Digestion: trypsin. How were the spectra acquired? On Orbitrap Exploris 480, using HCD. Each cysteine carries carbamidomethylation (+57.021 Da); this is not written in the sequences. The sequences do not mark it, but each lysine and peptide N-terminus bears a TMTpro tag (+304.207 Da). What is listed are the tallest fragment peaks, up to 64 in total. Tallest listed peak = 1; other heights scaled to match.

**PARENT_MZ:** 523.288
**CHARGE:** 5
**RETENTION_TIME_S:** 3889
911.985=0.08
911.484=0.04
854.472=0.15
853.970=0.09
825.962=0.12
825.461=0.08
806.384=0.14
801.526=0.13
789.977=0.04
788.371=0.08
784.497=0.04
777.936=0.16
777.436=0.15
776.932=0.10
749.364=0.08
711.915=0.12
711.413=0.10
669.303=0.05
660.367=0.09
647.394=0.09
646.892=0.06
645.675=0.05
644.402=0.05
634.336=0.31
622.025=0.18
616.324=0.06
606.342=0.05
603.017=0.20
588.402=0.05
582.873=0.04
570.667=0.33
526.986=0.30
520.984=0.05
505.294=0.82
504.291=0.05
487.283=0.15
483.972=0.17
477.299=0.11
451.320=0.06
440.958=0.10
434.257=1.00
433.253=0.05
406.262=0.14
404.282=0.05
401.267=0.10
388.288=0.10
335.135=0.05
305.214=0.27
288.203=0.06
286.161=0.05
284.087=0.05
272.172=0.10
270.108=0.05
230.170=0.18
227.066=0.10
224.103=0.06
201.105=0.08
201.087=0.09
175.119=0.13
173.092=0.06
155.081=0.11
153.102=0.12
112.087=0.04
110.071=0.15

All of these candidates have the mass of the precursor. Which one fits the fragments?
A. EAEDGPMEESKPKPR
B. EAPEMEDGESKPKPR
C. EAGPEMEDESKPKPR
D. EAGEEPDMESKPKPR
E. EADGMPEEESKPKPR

Selected: A, EAEDGPMEESKPKPR. Counting the matched b and y ions gives 17 for A, 8 for B, 8 for C, 8 for D and 10 for E.

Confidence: almost certain
Peaks accounted for: imm. R-NH3 112.087, internal GP 155.081, internal AE-CO 173.092, y(1) 175.119, internal AE 201.087, internal DGP 270.108, y(2) 272.172, cleaved tag 305.214, y(4)++ 401.267, a(1) 406.262, b(1) 434.257, y(6)+++ 440.958, a(2) 477.299, y(7)+++ 483.972, b(2)-H2O 487.283, b(2) 505.294, y(8)+++ 526.986, y(9)+++ 570.667, y(10)+++ 603.017, a(3) 606.342, b(3)-H2O 616.324, y(11)+++ 622.025, b(3) 634.336, y(12)+++ 660.367, b(4) 749.364, y(4)-NH3 784.497, b(5)-H2O 788.371, y(8)++ 789.977, y(4) 801.526, b(5) 806.384